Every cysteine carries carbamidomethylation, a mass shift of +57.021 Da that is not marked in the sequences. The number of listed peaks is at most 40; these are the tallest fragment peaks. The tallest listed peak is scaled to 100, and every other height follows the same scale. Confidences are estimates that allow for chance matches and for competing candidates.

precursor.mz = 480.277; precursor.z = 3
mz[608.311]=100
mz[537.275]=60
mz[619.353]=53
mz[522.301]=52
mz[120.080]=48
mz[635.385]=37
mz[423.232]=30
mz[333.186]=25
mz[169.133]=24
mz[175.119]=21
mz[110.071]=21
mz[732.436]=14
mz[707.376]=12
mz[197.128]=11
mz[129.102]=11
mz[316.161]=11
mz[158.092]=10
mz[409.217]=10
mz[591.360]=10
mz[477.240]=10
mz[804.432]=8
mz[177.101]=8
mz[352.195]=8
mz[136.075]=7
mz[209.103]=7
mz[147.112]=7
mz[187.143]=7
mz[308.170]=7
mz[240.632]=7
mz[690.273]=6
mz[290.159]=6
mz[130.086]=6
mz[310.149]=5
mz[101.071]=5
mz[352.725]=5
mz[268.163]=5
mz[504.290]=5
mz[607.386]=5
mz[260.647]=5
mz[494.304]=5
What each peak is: y1 = 175.119 | y3 = 333.186 | y4++ = 240.632 | y5 = 537.275 | y6 = 608.311 | y7 = 707.376 | y8 = 804.432 | b3 = 352.195 | b4 = 423.232 | b5 = 522.301 | b6 = 635.385 | b7 = 732.436 | y1-NH3 = 158.092 | y3-NH3 = 316.161 | b2-H2O = 197.128 | b5-H2O = 504.290 | a2 = 187.143 | a5 = 494.304 | a6 = 607.386 | internal HA = 209.103 | internal PVA = 268.163 | internal HAV = 308.170 | internal THA = 310.149 | internal THAV = 409.217 | imm. H = 110.071 | imm. F = 120.080
Candidate peptides:
  ITHAVIPVAGFGTR 99%
Mods: none; Cleavages seen: 10 of 13; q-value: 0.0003; Order not shown by the fragments: I1-H3, G12-T13

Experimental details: Digested with trypsin. The instrument in this experiment was Q Exactive. Processing: isotope clusters collapsed and converted to charge 1; other peaks left as measured.